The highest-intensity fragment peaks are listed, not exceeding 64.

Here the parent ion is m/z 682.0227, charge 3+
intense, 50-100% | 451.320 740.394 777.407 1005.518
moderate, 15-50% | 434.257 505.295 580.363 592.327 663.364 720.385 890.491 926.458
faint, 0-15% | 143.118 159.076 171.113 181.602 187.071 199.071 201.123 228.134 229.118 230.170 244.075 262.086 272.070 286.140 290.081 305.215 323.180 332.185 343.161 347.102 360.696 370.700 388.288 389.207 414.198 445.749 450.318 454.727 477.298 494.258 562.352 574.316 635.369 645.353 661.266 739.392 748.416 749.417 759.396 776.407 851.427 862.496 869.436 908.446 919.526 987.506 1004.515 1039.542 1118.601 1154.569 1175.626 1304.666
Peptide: (+304.21)-EASAGGLDLGEC(+57.02)EK(+304.21) (0.99)
Modified residues: a TMTpro tag on the N-terminus, carbamidomethylation on C12 and a TMTpro tag on K14
Molecular formula: C73[13C]14H144N18[15N]4O31S
Calculated monoisotopic mass: 2043.0440 Da
Precursor error: +1.1 ppm
Explained intensity: 88%
Cleavages seen: 13 of 13
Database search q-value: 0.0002
Protein: CDKN1A interacting zinc finger protein 1 (Ciz1, Q8VEH2)
Protein's organism: Mus musculus
Order taken from the database: none
Fragment assignments: 143.12: internal GL-CO, 159.08: internal AS, 171.11: internal GL, 187.07: internal GE, 201.12: internal LD-CO, 228.13: internal GGL, 229.12: internal LD, 262.09: internal EC(+57.02)-CO, 272.07: internal EC(+57.02)-H2O, 286.14: internal GLD, 290.08: internal EC(+57.02), 305.22: cleaved tag, 343.16: internal GGLD, 347.10: internal GEC(+57.02), 370.70: y3++, 434.26: b1, 451.32: y1, 454.73: y5-H2O++, 477.30: a2, 505.30: b2, 562.35: y2-H2O, 574.32: b3-H2O, 580.36: y2, 592.33: b3, 635.37: a4, 645.35: b4-H2O, 663.36: b4, 720.39: b5, 740.39: y3, 749.42: a6, 759.40: b6-H2O, 777.41: b6, 851.43: y4-H2O, 862.50: a7, 869.44: y4, 890.49: b7, 908.45: y5-H2O, 926.46: y5, 987.51: b8-H2O, 1005.52: b8, 1039.54: y6, 1118.60: b9, 1154.57: y7, 1175.63: b10, 1304.67: b11

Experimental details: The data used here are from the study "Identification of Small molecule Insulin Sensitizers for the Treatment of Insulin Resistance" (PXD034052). The material is from Mus musculus. Experimental condition: multiplex: pooled TMTpro-16plex channels of mixed experimental conditions. The peptides result from digestion with trypsin. Instrument and fragmentation method: Orbitrap Eclipse, HCD.